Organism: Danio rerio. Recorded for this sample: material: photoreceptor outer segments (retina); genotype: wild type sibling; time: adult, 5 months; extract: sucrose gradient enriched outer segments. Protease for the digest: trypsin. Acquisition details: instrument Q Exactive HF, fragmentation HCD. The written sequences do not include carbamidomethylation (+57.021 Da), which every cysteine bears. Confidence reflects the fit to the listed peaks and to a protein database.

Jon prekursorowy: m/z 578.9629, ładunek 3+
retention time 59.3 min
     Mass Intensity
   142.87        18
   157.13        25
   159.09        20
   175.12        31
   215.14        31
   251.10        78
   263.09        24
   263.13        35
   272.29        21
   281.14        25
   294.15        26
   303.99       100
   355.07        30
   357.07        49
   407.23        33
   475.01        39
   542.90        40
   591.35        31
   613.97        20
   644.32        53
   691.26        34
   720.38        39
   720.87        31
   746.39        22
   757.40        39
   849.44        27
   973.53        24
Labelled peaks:
294.15: y2
407.23: y3
591.35: y5
644.32: b5
720.38: y6
757.40: b6
849.44: y7
Candidates:
#1 MLRENLEEEAILM(+15.99)K | 0.99
Modified residues: oxidation on M13
Formula: C73H127N19O25S2
Calculated monoisotopic mass: 1733.8692 Da
Error: -1.3 ppm
Matched intensity: 26%
Cleavages seen: 7 of 13
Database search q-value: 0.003
Protein: NADH dehydrogenase [ubiquinone] 1 alpha subcomplex subunit 13 (ndufa13, Q6PC49)
Species: Danio rerio
Stretches of unproven order: M1-N5, A10-I11, M13-K14